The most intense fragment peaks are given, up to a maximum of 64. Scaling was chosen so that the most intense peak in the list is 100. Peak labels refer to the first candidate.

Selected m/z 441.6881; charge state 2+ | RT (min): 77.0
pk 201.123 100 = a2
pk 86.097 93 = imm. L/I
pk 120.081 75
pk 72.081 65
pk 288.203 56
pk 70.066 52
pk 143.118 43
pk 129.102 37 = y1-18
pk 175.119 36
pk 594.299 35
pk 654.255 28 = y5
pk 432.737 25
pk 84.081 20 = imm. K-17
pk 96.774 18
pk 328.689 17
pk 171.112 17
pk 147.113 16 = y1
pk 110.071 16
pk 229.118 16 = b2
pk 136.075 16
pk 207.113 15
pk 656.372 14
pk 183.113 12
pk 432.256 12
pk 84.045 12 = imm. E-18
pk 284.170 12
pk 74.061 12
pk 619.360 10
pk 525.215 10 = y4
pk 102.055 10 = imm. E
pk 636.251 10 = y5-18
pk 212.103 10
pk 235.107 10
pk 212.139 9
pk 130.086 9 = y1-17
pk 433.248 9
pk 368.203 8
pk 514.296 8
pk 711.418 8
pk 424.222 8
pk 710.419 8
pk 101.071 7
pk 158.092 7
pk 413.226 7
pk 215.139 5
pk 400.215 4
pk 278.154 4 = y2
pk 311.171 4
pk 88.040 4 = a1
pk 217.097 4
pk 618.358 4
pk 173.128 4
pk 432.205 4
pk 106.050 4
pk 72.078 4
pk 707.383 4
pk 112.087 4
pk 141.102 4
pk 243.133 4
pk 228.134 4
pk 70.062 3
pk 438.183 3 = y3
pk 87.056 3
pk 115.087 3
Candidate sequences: {"DLESC[Carbamidomethyl]MK": 0.99}
Chemical formula: C34H59N9O14S2
Theoretical neutral mass: 881.3623 Da
Stretches of unproven order: D1-L2

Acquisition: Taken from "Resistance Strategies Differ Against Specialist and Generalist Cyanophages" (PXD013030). Conditions of this sample: organism: Synechococcus; treatment: cyanophage infection. The protein sample was treated with trypsin for digestion. MS/MS on Q Exactive, fragmentation by HCD.